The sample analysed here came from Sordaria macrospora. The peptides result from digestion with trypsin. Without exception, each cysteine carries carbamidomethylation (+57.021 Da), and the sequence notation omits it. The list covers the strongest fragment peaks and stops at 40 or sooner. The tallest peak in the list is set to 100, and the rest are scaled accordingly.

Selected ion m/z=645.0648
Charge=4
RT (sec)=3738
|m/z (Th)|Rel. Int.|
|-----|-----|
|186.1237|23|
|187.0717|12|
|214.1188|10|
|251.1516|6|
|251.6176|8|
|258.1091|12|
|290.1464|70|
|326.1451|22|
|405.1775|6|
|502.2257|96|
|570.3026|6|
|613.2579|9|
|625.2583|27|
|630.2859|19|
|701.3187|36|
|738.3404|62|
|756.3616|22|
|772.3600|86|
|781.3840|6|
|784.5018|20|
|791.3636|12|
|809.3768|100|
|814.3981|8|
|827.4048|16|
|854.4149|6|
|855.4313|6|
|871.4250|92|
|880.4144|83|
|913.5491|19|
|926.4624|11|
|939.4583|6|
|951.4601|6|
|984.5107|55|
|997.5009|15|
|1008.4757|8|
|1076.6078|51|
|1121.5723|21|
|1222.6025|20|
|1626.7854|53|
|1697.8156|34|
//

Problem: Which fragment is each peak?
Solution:
internal-GE: 187.0717
internal-AAA: 214.1188
internal-HL: 251.1516
y4²⁺: 251.6176
internal-AGE: 258.1091
y2: 290.1464
b3: 326.1451
y3: 405.1775
y4: 502.2257
y5-NH3: 613.2579
b6: 625.2583
y5: 630.2859
y6: 701.3187
b7: 738.3404
y7: 772.3600
a8: 781.3840
b8-H2O: 791.3636
b8: 809.3768
y8: 871.4250
b9: 880.4144
b10: 951.4601
y9: 984.5107
b11: 1008.4757
y10: 1121.5723
y11: 1222.6025
y15: 1626.7854
y16: 1697.8156

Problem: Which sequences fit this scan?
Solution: STHPSDLAAAGEAFTHLVAAQPDDR
How sure: 99%

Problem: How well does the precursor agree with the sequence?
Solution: Using the theoretical m/z of 645.0637, one obtains an error of +1.8 ppm.